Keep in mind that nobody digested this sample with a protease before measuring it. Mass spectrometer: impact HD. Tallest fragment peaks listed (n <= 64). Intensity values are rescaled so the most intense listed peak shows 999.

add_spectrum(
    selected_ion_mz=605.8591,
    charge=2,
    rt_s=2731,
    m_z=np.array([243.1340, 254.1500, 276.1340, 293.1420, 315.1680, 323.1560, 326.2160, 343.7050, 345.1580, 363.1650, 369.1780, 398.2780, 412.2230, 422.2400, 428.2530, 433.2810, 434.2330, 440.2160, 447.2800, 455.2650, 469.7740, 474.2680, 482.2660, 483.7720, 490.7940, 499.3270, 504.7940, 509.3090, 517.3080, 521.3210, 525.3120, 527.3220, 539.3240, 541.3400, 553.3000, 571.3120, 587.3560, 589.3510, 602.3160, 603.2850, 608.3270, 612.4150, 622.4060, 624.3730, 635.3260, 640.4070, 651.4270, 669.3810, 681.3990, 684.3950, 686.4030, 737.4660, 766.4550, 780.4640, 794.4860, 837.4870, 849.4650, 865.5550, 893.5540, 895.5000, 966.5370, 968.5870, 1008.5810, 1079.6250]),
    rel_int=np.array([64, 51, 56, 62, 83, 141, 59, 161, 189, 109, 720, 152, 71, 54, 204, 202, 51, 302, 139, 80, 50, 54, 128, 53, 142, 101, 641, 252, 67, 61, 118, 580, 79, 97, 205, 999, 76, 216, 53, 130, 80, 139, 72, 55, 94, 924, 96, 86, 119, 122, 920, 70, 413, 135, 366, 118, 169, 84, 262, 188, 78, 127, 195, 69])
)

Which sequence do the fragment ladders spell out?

A neutral mass of 1209.704 Da follows from the precursor at m/z 605.8591 with charge 2+.

y series, C-terminal end first, starting from the mass of water plus a proton (19.018):
y(n) 571.3120: +552.2942 = unidentified residues
y(n) 684.3950: +113.0830 = L/I
y(n) 968.5870: +284.1920 = a gap that may be K + R (this step gives no order)
Last y -> MH+ (whole peptide): 242.12 = a gap that may be E + L/I, or K + N (this step gives no order)

b series, read from the N-terminus, beginning at a proton (1.007):
b2 243.1340: +242.1267 = a gap that may be E + L/I, or K + N (this step gives no order)
b4 428.2530: +185.1190 = a gap that may be G + K (this step gives no order)
b5 527.3220: +99.0690 = V
b6 640.4070: +113.0850 = L/I
b7 737.4660: +97.0590 = P
b8 794.4860: +57.0200 = G
b9 893.5540: +99.0680 = V
b10 1008.5810: +115.0270 = D
b11 1079.6250: +71.0440 = A
Final b -> MH+ less water: 113.08 = L/I

So far the sequence reads (242.1267 Da)(185.1190 Da)VLPGVDAL, with masses in place of the unread parts. Each L may be isoleucine.

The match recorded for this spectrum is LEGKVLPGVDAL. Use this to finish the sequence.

242.1267: LE, 242.127 by calculation
185.1190: GK, 185.116 by calculation
Total: 1209.697 Da calculated, 1209.704 Da from the precursor.

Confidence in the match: secure
Matched peaks:
* 243.1340 = b2
* 254.1500 = PGV internal
* 315.1680 = EGK internal
* 369.1780 = PGVD internal
* 398.2780 = GKVL internal
* 428.2530 = b4
* 440.2160 = PGVDA internal
* 447.2800 = b9(2+)
* 499.3270 = a5
* 504.7940 = b10(2+)
* 509.3090 = b5-18
* 527.3220 = b5
* 553.3000 = y6-18
* 571.3120 = y6
* 612.4150 = a6
* 622.4060 = b6-18
* 640.4070 = b6
* 684.3950 = y7
* 737.4660 = b7
* 794.4860 = b8
* 865.5550 = a9
* 893.5540 = b9
* 968.5870 = y10
* 1008.5810 = b10
* 1079.6250 = b11